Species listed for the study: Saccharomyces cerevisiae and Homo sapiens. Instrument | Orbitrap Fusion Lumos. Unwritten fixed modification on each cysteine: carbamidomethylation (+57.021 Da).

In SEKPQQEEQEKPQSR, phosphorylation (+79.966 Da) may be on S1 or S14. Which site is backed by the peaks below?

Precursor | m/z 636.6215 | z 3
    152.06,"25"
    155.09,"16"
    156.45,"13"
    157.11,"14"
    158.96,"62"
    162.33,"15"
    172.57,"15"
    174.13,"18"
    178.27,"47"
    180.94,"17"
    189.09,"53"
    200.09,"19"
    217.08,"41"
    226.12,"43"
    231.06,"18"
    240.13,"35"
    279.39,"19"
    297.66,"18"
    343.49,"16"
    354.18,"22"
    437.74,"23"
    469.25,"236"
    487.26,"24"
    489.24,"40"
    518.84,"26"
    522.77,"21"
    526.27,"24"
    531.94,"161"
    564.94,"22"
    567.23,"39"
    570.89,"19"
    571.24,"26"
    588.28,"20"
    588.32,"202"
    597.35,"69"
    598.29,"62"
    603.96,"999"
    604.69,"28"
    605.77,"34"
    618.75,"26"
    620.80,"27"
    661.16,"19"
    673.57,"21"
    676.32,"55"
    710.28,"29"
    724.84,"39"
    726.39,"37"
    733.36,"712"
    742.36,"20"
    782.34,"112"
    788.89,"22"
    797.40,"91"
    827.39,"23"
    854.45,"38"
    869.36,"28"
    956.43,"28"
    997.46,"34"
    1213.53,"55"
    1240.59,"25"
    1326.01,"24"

The signal assigned to b2+ at 217.08, y12++ at 782.34 and b10+ at 1213.53 is compatible with S14 and not with S1. The site is S14: SEKPQQEEQEKPQS[+79.9663]R.

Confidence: almost certain, 99%
Annotated peaks: 157.11 y1-H2O+; 189.09 a2+; 217.08 b2+; 226.12 int(PQ); 354.18 int(PQQ); 469.25 y4-H3PO4+; 567.23 y4+; 597.35 y5-H3PO4+; 603.96 prec-H3PO4+++; 620.80 y10-H3PO4++; 726.39 y6-H3PO4+; 733.36 y12-H3PO4++; 782.34 y12++; 797.40 y13-H3PO4++; 827.39 b7+; 854.45 y7-H3PO4+; 956.43 b8+; 1213.53 b10+; 1240.59 y10-H3PO4+